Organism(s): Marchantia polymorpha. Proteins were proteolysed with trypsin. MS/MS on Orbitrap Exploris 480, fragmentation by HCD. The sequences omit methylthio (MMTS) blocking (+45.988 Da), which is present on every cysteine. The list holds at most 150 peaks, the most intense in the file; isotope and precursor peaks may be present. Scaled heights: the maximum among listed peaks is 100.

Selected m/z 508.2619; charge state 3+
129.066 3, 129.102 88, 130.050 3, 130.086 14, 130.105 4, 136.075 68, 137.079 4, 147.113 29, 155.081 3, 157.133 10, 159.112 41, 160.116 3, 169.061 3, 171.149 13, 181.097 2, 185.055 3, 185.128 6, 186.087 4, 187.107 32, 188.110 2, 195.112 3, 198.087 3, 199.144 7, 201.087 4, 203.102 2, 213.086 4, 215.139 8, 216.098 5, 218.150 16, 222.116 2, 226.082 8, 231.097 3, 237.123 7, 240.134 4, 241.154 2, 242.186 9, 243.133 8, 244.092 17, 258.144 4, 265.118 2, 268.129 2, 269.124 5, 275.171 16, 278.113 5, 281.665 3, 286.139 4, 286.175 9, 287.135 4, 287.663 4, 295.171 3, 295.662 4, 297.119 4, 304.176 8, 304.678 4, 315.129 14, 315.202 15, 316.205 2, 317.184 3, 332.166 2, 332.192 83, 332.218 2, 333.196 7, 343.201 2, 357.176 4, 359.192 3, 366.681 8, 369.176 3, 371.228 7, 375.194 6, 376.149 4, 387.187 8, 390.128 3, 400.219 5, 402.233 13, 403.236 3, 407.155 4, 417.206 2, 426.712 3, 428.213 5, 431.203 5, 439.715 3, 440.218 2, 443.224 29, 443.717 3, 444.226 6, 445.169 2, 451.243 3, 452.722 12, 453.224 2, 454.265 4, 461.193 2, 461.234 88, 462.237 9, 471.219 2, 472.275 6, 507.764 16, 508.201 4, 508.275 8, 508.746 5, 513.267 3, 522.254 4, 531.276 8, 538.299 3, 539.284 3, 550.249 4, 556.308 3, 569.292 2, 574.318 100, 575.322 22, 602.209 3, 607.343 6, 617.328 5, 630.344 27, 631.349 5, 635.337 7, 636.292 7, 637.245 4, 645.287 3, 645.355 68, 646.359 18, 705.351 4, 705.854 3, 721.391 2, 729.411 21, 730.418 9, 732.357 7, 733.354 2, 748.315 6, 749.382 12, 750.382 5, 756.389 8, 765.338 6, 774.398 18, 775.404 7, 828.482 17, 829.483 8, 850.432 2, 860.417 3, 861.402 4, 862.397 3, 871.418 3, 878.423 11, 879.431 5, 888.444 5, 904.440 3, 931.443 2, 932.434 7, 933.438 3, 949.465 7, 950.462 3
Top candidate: LKETYNEALEGGAK, confident, 99%
Modified residues: none
Chemical formula: C66H107N17O24
Theoretical neutral mass: 1521.7675 Da
Error: -2.4 ppm
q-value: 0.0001
Protein: Uncharacterized protein (AXG93_3253s1090, A0A176WQE4)
Protein positions: 243-256
Species: Marchantia polymorpha
Precursor neutral mass: 1521.764 Da
Stretches of unproven order: none
Identified fragments: 147.113 [y1]; 218.150 [y2]; 275.171 [y3]; 332.192 [y4]; 461.234 [y5]; 574.318 [y6]; 287.663 [y6(2+)]; 645.355 [y7]; 774.398 [y8]; 888.444 [y9]; 705.351 [y13(2+)]; 242.186 [b2]; 371.228 [b3]; 472.275 [b4]; 635.337 [b5]; 749.382 [b6]; 375.194 [b6(2+)]; 878.423 [b7]; 439.715 [b7(2+)]; 949.465 [b8]; 129.102 [y1-H2O]; 130.086 [y1-NH3]; 258.144 [y3-NH3]; 443.224 [y5-H2O]; 222.116 [y5-H2O(2+)]; 556.308 [y6-H2O]; 756.389 [y8-H2O]; 871.418 [y9-NH3]; 454.265 [b4-H2O]; 617.328 [b5-H2O]; 732.357 [b6-NH3]; 366.681 [b6-NH3(2+)]; 860.417 [b7-H2O]; 861.402 [b7-NH3]; 431.203 [b7-NH3(2+)]; 931.443 [b8-H2O]; 932.434 [b8-NH3]; 607.343 [a5]; 721.391 [a6]; 850.432 [a7]; 129.066 [internal GA]; 157.133 [internal AL-CO]; 185.128 [internal AL]; 186.087 [internal GGA]; 201.087 [internal EA]; 203.102 [internal ET-CO]; 213.086 [internal ET-H2O]; 215.139 [internal LE-CO]; 216.098 [internal NE-CO]; 226.082 [internal NE-H2O]; 231.097 [internal ET]; 237.123 [internal TY-CO]; 243.133 [internal LE]; 244.092 [internal NE]; 265.118 [internal TY]; 278.113 [internal YN]; 297.119 [internal NEA-H2O]; 315.129 [internal NEA]; 357.176 [internal LEGG]; 359.192 [internal KET]; 407.155 [internal YNE]; 428.213 [internal NEAL]; 508.201 [internal ETYN]; 522.254 [internal KETY]; 136.075 [Imm-Y]; 130.105 [y1-H2O M+1]; 137.079 [Imm-Y M+1]; 333.196 [y4 M+1]; 440.218 [b7(2+) M+1]; 444.226 [y5-H2O M+1]; 462.237 [y5 M+1]; 575.322 [y6 M+1]; 646.359 [y7 M+1]; 705.854 [y13(2+) M+1]; 733.354 [b6-NH3 M+1]; 750.382 [b6 M+1]; 775.404 [y8 M+1]; 879.431 [b7 M+1]; 933.438 [b8-NH3 M+1]; 950.462 [b8 M+1]
Probable second peptide in the scan: SVVVVESPAK, charge 2, m/z 507.79; its peaks: 187.107 [b2]; 286.175 [b3]; 315.202 [y3]; 402.233 [y4]; 531.276 [y5]; 630.344 [y6]; 729.411 [y7]; 828.482 [y8]